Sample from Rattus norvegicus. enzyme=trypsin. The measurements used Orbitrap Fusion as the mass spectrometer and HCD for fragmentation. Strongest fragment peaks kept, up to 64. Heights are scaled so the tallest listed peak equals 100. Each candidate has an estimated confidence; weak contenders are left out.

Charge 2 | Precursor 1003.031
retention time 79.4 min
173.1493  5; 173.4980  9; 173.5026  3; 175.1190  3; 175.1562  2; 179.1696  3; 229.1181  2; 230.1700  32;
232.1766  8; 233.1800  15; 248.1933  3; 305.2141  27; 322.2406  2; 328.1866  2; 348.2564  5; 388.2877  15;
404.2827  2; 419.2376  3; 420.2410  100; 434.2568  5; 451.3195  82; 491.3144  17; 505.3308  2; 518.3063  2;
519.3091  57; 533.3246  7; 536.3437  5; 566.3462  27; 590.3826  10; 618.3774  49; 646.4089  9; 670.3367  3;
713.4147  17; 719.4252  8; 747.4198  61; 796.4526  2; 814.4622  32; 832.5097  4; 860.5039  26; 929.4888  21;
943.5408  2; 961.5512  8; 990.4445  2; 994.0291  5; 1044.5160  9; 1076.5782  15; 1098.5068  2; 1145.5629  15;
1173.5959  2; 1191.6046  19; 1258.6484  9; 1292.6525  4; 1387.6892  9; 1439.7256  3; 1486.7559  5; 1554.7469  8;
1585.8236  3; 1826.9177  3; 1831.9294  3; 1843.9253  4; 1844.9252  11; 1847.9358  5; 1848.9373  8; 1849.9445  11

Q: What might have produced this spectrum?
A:
1. [TMTpro]-DVVELTDDTFDK[TMTpro] [firm, 99%]

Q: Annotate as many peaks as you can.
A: 420.2410 = b1 | 451.3195 = y1 | 747.4198 = b4 | 519.3091 = b2 | 618.3774 = b3 | 814.4622 = y4 | 566.3462 = y2 | 305.2141 = tag ion | 860.5039 = b5 | 929.4888 = y5 | 1191.6046 = b8 | 491.3144 = a2 | 713.4147 = y3 | 1145.5629 = y7 | 1076.5782 = b7 | 590.3826 = a3 | 1258.6484 = y8 | 1387.6892 = y9 | 1044.5160 = y6 | 1554.7469 = b11 | 719.4252 = a4 | 961.5512 = b6 | 1486.7559 = y10 | 994.0291 = precursor-H2O²⁺ | 1292.6525 = b9 | 832.5097 = a5 | 1585.8236 = y11 | 1439.7256 = b10 | 943.5408 = b6-H2O | 796.4526 = y4-H2O | 229.1181 = int(VE) | 1173.5959 = b8-H2O | 328.1866 = int(VVE)

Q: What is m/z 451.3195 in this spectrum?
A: Peak at m/z 451.3195, assigned y1: the last residue (K), charge 1+.

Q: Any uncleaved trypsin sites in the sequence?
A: No.

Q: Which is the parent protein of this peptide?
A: Protein disulfide-isomerase A6 (Pdia6, Q63081), residues 161 to 172.

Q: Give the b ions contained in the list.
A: b1, b2, b3, b4, b5, b6, b7, b8, b9, b10 and b11.